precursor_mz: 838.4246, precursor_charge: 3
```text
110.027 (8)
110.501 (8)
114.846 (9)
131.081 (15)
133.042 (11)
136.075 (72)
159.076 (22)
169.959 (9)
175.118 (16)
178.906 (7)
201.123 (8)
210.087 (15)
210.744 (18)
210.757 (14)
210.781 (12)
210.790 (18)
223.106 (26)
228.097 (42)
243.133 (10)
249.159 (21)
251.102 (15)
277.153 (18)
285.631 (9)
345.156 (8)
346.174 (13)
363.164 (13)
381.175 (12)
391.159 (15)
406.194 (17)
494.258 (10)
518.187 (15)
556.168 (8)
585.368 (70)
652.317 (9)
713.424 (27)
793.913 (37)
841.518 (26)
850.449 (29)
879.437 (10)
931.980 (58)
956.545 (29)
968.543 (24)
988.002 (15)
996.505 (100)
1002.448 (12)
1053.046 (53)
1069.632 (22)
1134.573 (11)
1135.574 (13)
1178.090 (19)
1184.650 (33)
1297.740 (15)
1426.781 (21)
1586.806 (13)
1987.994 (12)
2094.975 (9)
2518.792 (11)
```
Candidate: ASSYLEYLC[Carbamidomethyl]ELDIDKQPVTIR
Reliability: 0.99
Runners-up: n/a
Explained intensity: 74%
Fragment ions: a2+ (131.081); imm C(cam) (133.042); imm Y (136.075); b2+ (159.076); y1+ (175.118); int VT (201.123); int SY-CO (223.106); b3-H2O+ (228.097); int LE (243.133); int YL-CO (249.159); int SY (251.102); int YL (277.153); b4-H2O+ (391.159); int YLE (406.194); int C[Carbamidomethyl]ELD (518.187); y5+ (585.368); y6+ (713.424); y13++ (793.913); y7+ (841.518); y14++ (850.449); y15++ (931.980); y8+ (956.545); y16++ (996.505); y17++ (1053.046); y9+ (1069.632); y18++ (1134.573); y19++ (1178.090); y10+ (1184.650); y11+ (1297.740); y12+ (1426.781); y13+ (1586.806)

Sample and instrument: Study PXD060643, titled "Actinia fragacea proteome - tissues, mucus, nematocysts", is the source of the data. Sample species: Actinia fragacea. Experimental condition: extract: SDT buffer protein extract, trypsin digest. Proteins were subjected to digestion with trypsin. The mass spectrometer was Q Exactive HF.